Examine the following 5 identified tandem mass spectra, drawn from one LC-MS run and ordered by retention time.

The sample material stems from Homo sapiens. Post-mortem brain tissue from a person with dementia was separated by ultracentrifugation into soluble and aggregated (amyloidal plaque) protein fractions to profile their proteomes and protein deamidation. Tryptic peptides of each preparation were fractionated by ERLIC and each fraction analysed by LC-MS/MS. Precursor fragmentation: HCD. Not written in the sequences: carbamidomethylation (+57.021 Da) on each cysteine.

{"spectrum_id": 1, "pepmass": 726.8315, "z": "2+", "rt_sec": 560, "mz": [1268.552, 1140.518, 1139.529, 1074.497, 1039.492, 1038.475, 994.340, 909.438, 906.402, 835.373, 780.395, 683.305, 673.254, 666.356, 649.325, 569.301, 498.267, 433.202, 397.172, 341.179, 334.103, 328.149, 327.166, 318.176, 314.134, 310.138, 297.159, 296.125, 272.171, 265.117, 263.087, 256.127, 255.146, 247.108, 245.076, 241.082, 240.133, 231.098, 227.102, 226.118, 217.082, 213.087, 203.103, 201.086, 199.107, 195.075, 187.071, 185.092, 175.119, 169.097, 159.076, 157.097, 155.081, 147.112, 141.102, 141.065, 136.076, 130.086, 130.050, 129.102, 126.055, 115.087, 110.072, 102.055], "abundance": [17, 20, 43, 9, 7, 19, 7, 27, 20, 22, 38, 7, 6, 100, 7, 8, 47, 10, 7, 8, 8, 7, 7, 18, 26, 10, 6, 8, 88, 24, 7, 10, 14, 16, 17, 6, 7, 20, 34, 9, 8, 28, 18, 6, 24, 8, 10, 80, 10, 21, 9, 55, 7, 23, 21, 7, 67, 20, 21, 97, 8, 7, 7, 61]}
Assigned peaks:
ion	m/z
y1	175.119
y2	272.171
y4	498.267
y5	569.301
y6	666.356
y7	780.395
y8	909.438
y9	1038.475
y10	1139.529
y11	1268.552
y12^2	683.305
b2	185.092
b3	314.134
b6	673.254
y2-NH3	255.146
y6-NH3	649.325
b3-H2O	296.125
b4-H2O	397.172
a2	157.097
int(PA-CO)	141.102
int(PA)	169.097
int(PE-CO)	199.107
int(ET-CO)	203.103
int(ET-H2O)	213.087
int(PE)	227.102
int(ET)	231.098
int(PET-H2O)	310.138
int(PET)	328.149
immonium E	102.055
Likeliest peptide: SPETEENPAPEPR
Conf.: very high, 99%
Matched intensity: 61%

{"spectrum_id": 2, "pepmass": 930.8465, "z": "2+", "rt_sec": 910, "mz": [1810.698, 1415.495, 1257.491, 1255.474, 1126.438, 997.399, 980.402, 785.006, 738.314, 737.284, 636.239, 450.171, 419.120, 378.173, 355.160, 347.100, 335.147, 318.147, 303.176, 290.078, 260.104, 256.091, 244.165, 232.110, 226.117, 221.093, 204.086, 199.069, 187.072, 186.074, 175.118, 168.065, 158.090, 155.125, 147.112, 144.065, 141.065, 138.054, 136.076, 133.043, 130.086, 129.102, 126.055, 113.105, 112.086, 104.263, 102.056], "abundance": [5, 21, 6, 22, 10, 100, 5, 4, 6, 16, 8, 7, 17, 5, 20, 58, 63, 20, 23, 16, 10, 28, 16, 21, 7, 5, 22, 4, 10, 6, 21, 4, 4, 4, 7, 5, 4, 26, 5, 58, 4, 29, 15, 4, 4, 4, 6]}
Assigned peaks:
ion	m/z
y1	175.118
y2	335.147
y3	450.171
y5	636.239
y6	737.284
y8	997.399
y9	1126.438
y10	1255.474
y11	1415.495
b2	187.072
b3	347.100
y1-NH3	158.090
int(CV-CO)	232.110
int(CV)	260.104
int(EC)	290.078
int(CEE)	419.120
immonium E	102.056
immonium R-NH3	112.086
immonium C(cam)	133.043
immonium Y	136.076
Likeliest peptide: GECVCEEPYTGEDCR
Conf.: very high, 99%
Matched intensity: 62%

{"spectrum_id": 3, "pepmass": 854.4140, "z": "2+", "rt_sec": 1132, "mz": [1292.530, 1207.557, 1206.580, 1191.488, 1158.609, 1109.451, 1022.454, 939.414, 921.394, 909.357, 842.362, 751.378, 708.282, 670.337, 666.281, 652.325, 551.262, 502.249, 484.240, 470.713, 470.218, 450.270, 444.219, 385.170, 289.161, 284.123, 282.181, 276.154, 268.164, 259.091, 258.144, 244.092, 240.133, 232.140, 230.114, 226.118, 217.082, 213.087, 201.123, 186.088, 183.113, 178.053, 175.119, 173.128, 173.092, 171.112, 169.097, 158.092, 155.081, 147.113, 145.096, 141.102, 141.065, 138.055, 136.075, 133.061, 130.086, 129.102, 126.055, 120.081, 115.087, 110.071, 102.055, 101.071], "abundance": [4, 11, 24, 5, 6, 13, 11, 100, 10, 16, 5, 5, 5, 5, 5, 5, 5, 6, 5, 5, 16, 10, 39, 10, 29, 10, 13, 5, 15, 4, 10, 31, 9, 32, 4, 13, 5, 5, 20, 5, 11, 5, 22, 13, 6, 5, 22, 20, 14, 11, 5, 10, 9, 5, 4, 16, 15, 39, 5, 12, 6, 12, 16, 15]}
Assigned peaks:
ion	m/z
y1	175.119
y2	232.140
y4	444.219
y8	842.362
y9	939.414
y12	1206.580
b2	201.123
b5	502.249
b7	670.337
y1-NH3	158.092
b2-H2O	183.113
b3-H2O	282.181
b5-H2O	484.240
b7-H2O	652.325
a2	173.128
int(PA-CO)	141.102
int(PG)	155.081
int(PA)	169.097
int(AV)	171.112
int(DP)	213.087
int(PAV)	268.164
int(DPA)	284.123
immonium E	102.055
Likeliest peptide: VTVSDPAVPPGEDPDGR
Conf.: very high, 99%
Matched intensity: 50%

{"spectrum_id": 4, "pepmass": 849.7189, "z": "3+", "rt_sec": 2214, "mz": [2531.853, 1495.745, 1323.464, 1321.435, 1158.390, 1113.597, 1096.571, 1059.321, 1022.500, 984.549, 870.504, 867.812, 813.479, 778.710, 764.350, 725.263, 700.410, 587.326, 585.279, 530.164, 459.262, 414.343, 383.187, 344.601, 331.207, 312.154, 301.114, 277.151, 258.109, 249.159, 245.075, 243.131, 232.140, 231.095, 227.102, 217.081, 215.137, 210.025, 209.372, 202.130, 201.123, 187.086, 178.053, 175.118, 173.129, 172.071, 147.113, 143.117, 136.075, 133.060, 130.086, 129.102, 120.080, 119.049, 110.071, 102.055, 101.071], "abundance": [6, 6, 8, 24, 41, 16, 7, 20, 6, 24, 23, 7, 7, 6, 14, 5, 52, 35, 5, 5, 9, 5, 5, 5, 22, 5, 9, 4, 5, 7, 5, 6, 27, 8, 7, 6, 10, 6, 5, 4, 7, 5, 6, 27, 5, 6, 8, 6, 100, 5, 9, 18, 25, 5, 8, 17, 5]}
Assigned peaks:
ion	m/z
y1	175.118
y2	232.140
y3	331.207
y4	459.262
y5	587.326
y6	700.410
y7	813.479
y8	870.504
y9	984.549
y10	1113.597
b9	1059.321
b9^2	530.164
b10	1158.390
b11	1321.435
b15^2	867.812
y10-NH3	1096.571
int(NG)	172.071
int(IE-CO)	215.137
int(IE)	243.131
int(YI-CO)	249.159
int(YI)	277.151
int(ENG)	301.114
immonium Q	101.071
immonium E	102.055
immonium H	110.071
immonium Y	136.075
Likeliest peptide: N[Deamidated]DDCTHEADVYIENGIIQQVGR
Conf.: very high, 99%
Matched intensity: 70%

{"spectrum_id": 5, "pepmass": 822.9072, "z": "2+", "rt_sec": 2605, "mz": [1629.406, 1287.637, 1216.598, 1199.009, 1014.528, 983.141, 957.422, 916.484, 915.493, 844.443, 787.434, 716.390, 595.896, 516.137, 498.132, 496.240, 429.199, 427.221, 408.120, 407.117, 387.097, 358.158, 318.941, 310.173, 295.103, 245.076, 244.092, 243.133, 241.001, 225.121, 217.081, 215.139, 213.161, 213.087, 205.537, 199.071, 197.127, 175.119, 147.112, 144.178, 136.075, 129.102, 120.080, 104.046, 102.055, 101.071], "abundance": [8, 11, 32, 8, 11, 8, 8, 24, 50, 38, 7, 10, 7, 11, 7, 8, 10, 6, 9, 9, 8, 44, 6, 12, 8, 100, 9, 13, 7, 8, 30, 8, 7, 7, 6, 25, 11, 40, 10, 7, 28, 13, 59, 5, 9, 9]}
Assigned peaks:
ion	m/z
y1	175.119
y6	716.390
y7	787.434
y8	844.443
y9	915.493
y12	1216.598
y13	1287.637
b2	245.076
b3	358.158
b4	429.199
a2	217.081
int(EL-CO)	215.139
int(EL-H2O)	225.121
int(EL)	243.133
immonium E	102.055
Likeliest peptide: DELASDVAGAEALLDR
Conf.: very high, 99%
Matched intensity: 53%